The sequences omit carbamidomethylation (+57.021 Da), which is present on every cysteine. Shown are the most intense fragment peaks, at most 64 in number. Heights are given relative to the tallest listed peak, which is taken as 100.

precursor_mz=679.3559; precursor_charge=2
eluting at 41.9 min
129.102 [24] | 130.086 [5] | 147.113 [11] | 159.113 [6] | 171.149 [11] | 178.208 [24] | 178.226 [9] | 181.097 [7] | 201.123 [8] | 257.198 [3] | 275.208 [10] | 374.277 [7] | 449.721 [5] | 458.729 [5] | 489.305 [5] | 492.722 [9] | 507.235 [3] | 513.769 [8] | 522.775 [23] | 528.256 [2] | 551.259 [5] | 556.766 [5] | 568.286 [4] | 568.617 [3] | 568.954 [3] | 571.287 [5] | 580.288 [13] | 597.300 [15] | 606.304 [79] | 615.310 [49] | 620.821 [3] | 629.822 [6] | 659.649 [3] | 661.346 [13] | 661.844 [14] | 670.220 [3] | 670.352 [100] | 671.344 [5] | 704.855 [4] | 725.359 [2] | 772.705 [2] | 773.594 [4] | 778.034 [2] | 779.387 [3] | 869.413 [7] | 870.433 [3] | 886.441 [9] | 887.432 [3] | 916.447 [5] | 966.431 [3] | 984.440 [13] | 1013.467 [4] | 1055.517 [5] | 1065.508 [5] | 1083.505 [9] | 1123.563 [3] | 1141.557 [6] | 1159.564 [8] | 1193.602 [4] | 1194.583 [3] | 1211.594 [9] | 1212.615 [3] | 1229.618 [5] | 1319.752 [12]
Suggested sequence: VVDKFLEDVKK plus a calcium ion in place of two protons (+37.947 Da), site not determined
Confidence in the match: fairly confident
Fragment annotation: y1 (147.11), y2 (275.21), y3 (374.28), y4 (489.31), y7 (916.45), y7++ (458.73), y8++ (522.78), y9 (1159.56), y9++ (580.29), y10++ (629.82), b7 (869.41), b8 (984.44), b8++ (492.72), b9 (1083.51), b10 (1211.59), b10++ (606.30), y1-H2O (129.10), y1-NH3 (130.09), y2-H2O (257.20), y7-H2O++ (449.72), y8-H2O++ (513.77), y9-H2O (1141.56), y9-H2O++ (571.29), y10-H2O++ (620.82), b8-H2O (966.43), b10-NH3 (1194.58), b10-H2O++ (597.30), a2 (171.15), a9 (1055.52), precursor-H2O++ (670.35)

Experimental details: Sampled organism(s): Macaca mulatta. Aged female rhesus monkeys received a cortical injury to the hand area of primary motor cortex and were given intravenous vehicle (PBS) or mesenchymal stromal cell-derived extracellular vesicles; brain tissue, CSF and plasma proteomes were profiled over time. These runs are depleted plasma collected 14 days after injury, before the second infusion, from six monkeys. High Select depletion of abundant plasma proteins, detergent-cocktail extraction, precipitation and on-pellet trypsin digestion (SEPOD); nano-LC on 65 cm CSH C18 column, 180 min gradient, Orbitrap Fusion Lumos DDA, 240k MS1, HCD MS2 in Orbitrap. Conditions of this sample: material: depleted plasma; health: cortical injury of primary motor cortex; time: 14 days after injury (before second infusion). The protein sample was treated with trypsin for digestion. Spectra from Orbitrap Fusion Lumos, fragmentation method HCD.